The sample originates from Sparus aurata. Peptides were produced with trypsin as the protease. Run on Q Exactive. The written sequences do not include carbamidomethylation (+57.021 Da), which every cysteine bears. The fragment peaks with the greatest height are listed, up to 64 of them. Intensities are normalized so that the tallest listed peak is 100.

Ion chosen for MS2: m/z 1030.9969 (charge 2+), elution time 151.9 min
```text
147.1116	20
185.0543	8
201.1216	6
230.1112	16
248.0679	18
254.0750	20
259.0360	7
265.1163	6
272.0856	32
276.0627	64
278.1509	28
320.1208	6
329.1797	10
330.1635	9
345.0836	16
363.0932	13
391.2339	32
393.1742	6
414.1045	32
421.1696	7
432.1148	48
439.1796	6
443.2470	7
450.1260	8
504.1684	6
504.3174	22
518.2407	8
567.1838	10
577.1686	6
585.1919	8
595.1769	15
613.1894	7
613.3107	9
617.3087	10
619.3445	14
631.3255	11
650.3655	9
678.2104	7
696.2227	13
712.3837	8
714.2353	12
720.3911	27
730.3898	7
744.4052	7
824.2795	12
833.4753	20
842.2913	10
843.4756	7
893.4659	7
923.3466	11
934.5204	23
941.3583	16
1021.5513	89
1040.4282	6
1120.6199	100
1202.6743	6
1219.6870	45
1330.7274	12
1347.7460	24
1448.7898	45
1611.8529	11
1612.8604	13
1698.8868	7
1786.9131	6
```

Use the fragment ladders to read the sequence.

Given a precursor m/z of 1030.9969 and a charge of 2+, the neutral mass equals 2059.979 Da.

y ions read from the C-terminal end; the starting point is water plus a proton (19.018):
y1 147.1116: +128.0938 = K
y2 278.1509: +131.0393 = M
y3 391.2339: +113.0830 = L/I
y4 504.3174: +113.0835 = L/I
y5 619.3445: +115.0271 = D
y6 720.3911: +101.0466 = T
y7 833.4753: +113.0842 = L/I
y8 934.5204: +101.0451 = T
y9 1021.5513: +87.0309 = S
y10 1120.6199: +99.0686 = V
y11 1219.6870: +99.0671 = V
y12 1347.7460: +128.0590 = Q
y13 1448.7898: +101.0438 = T
y14 1611.8529: +163.0631 = Y
y15 1698.8868: +87.0339 = S
Step from the last y ion to MH+: 362.10 = residues not identified by this step

Reading the b ions from the N-terminus, with a proton (1.007) as the start:
b2 276.0627: +275.0554 = a gap that could be C(+57.02) + D
b3 363.0932: +87.0305 = S
b4 450.1260: +87.0328 = S
b5 613.1894: +163.0634 = Y
b6 714.2353: +101.0459 = T
b7 842.2913: +128.0560 = Q
b8 941.3583: +99.0670 = V
b9 1040.4282: +99.0699 = V

So far the sequence reads [275.0554]SSYTQVVSTLTDLLMK, with masses in place of the unread parts. Each L may be isoleucine.

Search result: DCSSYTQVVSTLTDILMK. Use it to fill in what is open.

The gap of 275.0554 is DC(cam), calculated 275.058.
Whole peptide: calculated 2059.981 Da, measured 2059.979.

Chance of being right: 99%
Peaks accounted for: 1120.6199 [y10], 1021.5513 [y9], 276.0627 [b2], 432.1148 [b4-18], 1219.6870 [y11], 1448.7898 [y13], 391.2339 [y3], 278.1509 [y2], 720.3911 [y6], 1347.7460 [y12], 934.5204 [y8], 504.3174 [y4], 147.1116 [y1], 833.4753 [y7], 248.0679 [a2], 345.0836 [b3-18], 941.3583 [b8], 230.1112 [int(TQ)], 595.1769 [b5-18], 619.3445 [y5], 363.0932 [b3], 1612.8604 [y14 13C], 696.2227 [b6-18], 1330.7274 [y12-17], 824.2795 [b7-18], 714.2353 [b6], 1611.8529 [y14], 923.3466 [b8-18], 329.1797 [int(TQV)], 842.2913 [b7], 330.1635 [int(LTD)], 585.1919 [a5], 450.1260 [b4], 443.2470 [int(LTDI)], 613.1894 [b5], 1698.8868 [y15], 893.4659 [y16(2+)], 393.1742 [int(YTQ)], 1040.4282 [b9], 265.1163 [int(YT)], 439.1796 [int(SSYT)]